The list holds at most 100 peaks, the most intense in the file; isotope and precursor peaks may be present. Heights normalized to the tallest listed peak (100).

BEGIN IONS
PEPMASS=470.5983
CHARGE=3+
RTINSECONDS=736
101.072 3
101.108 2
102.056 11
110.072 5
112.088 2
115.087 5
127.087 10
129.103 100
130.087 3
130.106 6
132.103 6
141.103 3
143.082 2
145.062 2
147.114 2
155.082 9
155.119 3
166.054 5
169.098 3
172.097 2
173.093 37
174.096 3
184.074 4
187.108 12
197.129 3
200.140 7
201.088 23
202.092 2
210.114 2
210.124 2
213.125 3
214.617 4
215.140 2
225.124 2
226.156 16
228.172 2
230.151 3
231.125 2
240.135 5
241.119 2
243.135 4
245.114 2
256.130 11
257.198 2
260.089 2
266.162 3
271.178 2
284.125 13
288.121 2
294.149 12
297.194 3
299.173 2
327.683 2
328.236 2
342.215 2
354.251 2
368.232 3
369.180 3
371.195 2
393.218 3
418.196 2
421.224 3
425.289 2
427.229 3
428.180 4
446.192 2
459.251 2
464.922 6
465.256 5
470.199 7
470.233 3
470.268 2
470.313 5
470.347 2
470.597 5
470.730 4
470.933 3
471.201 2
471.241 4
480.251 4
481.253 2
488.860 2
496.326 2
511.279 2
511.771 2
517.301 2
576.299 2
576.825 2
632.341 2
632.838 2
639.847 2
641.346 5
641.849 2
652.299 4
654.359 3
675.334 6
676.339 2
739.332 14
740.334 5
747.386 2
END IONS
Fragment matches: immonium E (102.056), p-NH3^3 (464.922), y1 (132.103), immonium H (110.072), p^3 (470.597), b2-H2O (240.135), p-NH3^3 iso1 (465.256), y10^2 (641.346), y2-H2O (243.135), a2 (230.151), y5 (654.359), immonium Q (101.072), p^3 iso1 (470.933), y9^2 (576.825), y8-H2O^2 (511.279), y4 (517.301), y5^2 (327.683), b10^2 (639.847), b2-NH3 (241.119), y10-H2O^2 (632.341), y10^2 iso1 (641.849), y10-H2O^2 iso1 (632.838), y3-H2O (371.195), y8-NH3^2 (511.771), a1 (101.108)
Hits:
#1 KELQEKHKQEL: very likely
PTMs: none; Theoretical neutral mass: 1408.7674 Da; Intensity explained: 17%; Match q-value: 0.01; From protein: Coiled-coil domain-containing protein 91 (CCDC91, Q7Z6B0); Residues: 189-199; Residues whose order the peaks leave open: L3-K6, K8-E10
Looks chimeric with: AESGDSVKM[Oxidation] [z=2] - y1 (166.054), b2 (201.088), b3 (288.121), y2 (294.149), y3 (393.218), y4 (480.251), y6 (652.299), y7 (739.332)

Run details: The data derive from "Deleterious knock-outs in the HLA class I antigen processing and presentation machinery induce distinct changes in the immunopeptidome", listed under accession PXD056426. Species sampled: Homo sapiens. Peptides analyzed as is, no protease digest. Mass spectrometer Q Exactive HF, fragmentation HCD.